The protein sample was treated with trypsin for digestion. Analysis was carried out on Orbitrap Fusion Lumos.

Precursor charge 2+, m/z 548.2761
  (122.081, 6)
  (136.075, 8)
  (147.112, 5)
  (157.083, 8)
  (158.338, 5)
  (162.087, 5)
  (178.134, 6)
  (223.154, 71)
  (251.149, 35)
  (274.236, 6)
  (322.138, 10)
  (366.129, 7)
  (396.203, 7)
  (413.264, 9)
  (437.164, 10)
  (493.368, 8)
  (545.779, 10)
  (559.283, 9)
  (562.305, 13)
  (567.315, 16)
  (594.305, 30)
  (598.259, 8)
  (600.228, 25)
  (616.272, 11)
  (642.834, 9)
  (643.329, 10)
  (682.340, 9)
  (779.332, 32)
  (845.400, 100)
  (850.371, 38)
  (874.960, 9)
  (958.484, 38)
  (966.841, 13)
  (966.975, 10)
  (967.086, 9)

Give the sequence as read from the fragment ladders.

Precursor m/z = 548.2761, charge = 2+, neutral mass = 1094.538 Da.

With water plus a proton (19.018) as the starting point, the y ladder from the C-terminus reads:
y1 147.112: +128.094 = K
y? 567.315: +420.203 = a gap that this step does not resolve
y? 682.340: +115.025 = D
y? 845.400: +163.060 = Y
y? 958.484: +113.084 = L/I
Beyond the last y ion, up to the whole peptide (MH+): 137.06 = H

Starting from a proton (1.007), the b series reads from the N-terminus:
b2 251.149: +250.142 = a gap consistent with H + L/I
b? 616.272: +365.123 = a gap that this step does not resolve
b? 779.332: +163.060 = Y
b? 850.371: +71.039 = A
Subtracting water and the last b ion from MH+: 227.16 = a gap consistent with K + V

From b 616.272, y 567.315 and the neutral mass: 87.03 = S
From b 850.371, y 147.112 and the neutral mass: 99.07 = V

The match is HIYDSYAVK (calculated mass 1094.540 Da). The steps do not tell L from I, so the letters chosen there are not shown by the ladders.

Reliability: 0.99
Fragment ions:
136.075 → imm(Y)
147.112 → y1
223.154 → a2
251.149 → b2
322.138 → internal-SYA
366.129 → internal-YDS
396.203 → b3-H2O
437.164 → internal-DSYA
567.315 → y5
598.259 → b5-H2O
616.272 → b5
682.340 → y6
779.332 → b6
845.400 → y7
850.371 → b7
958.484 → y8